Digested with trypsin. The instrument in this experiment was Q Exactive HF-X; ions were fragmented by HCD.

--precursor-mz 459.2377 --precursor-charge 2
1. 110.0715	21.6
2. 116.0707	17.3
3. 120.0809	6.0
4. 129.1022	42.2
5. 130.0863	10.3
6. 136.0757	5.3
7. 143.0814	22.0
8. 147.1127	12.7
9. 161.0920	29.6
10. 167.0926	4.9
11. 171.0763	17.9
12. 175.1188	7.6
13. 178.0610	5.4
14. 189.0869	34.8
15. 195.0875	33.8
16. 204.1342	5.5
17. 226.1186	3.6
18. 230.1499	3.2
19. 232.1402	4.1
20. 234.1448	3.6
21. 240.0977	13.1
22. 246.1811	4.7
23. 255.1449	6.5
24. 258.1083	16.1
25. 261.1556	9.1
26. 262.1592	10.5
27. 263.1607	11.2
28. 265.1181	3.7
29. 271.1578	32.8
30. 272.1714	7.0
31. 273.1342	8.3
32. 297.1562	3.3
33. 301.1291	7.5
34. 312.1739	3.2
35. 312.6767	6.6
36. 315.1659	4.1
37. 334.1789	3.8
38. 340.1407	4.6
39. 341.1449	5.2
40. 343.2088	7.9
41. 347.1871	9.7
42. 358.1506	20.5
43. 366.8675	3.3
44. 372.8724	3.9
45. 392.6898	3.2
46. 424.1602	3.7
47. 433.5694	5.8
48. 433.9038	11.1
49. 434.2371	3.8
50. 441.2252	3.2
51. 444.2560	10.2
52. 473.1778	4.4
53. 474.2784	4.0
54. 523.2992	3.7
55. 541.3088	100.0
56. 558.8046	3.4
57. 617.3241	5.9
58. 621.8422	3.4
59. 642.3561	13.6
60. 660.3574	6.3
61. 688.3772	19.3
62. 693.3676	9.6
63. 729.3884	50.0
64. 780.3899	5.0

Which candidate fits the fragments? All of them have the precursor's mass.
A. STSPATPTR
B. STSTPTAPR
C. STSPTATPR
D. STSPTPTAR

Result: B, STSTPTAPR. In terms of matched b and y ions, the counts are 4 for A, 9 for B, 6 for C and 5 for D.

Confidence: near certain
Matched peaks: 541.3088 y5+ | 729.3884 y7+ | 189.0869 b2+ | 271.1578 y5++ | 161.0920 a2+ | 171.0763 b2-H2O+ | 258.1083 b3-H2O+ | 642.3561 y6+ | 444.2560 y4+ | 343.2088 y3+ | 175.1188 y1+ | 272.1714 y2+ | 312.6767 y6-H2O++ | 255.1449 y2-NH3+ | 523.2992 y5-H2O+